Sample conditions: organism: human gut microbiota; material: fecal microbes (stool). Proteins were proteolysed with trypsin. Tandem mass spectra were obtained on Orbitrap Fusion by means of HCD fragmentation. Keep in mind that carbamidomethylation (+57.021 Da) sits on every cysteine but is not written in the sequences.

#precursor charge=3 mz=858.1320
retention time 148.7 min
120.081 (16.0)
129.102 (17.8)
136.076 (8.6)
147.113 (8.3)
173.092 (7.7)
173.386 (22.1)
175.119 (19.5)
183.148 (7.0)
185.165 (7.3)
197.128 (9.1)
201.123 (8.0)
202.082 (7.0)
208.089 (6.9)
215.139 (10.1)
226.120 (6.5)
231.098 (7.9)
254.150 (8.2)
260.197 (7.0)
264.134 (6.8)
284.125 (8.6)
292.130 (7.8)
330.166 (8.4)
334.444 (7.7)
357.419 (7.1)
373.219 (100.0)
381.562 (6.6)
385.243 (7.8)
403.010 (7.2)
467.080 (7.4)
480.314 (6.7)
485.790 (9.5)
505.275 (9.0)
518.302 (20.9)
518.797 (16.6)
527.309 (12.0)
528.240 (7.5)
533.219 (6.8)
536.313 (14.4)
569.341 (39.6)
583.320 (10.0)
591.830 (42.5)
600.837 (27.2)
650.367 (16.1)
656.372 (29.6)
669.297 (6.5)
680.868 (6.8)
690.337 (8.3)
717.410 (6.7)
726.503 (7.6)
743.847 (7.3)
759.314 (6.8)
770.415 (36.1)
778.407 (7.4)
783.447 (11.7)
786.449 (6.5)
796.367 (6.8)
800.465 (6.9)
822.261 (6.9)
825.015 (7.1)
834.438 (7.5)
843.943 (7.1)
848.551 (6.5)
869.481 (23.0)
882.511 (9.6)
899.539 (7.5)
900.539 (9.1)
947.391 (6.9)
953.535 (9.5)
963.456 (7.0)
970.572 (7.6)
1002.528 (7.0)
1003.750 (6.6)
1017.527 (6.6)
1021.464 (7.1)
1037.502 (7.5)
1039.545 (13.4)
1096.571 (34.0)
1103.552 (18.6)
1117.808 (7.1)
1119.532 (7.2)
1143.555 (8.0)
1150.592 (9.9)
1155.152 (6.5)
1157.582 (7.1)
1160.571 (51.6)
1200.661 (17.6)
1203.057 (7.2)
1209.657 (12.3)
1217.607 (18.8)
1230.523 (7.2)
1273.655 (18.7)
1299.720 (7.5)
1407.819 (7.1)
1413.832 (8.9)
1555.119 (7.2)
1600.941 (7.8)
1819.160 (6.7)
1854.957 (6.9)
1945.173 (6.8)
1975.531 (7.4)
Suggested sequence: QYAKPVIVATEVLGSM(ox)VNSPVPTR (near certain)
Molecular formula: C114H190N30O35S | Theoretical neutral mass: 2571.3731 Da | Precursor mass error: +0.4 ppm | Bond coverage: 15 of 23 | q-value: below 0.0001 | Observed mass: 2571.374 Da
What each peak is: immonium Y = 136.076 | int. AT = 173.092 | y1 = 175.119 | int. PV = 197.128 | int. NS = 202.082 | int. TE = 231.098 | a2 = 264.134 | b2 = 292.130 | int. TEV = 330.166 | y3 = 373.219 | int. IVAT = 385.243 | int. PVIVA = 480.314 | b9²⁺ = 485.790 | b10-H2O²⁺ = 527.309 | b10²⁺ = 536.313 | y5 = 569.341 | b11-H2O²⁺ = 591.830 | b11²⁺ = 600.837 | b12²⁺ = 650.367 | y6 = 656.372 | y7 = 770.415 | b7-NH3 = 783.447 | b7 = 800.465 | b16-NH3²⁺ = 843.943 | y8 = 869.481 | b8-NH3 = 882.511 | b8 = 899.539 | b9 = 970.572 | b19²⁺ = 1002.528 | y11-CH4SO = 1096.571 | y10 = 1103.552 | y11-NH3 = 1143.555 | y11 = 1160.571 | b11 = 1200.661 | y12-CH4SO = 1209.657 | y12 = 1273.655 | b12 = 1299.720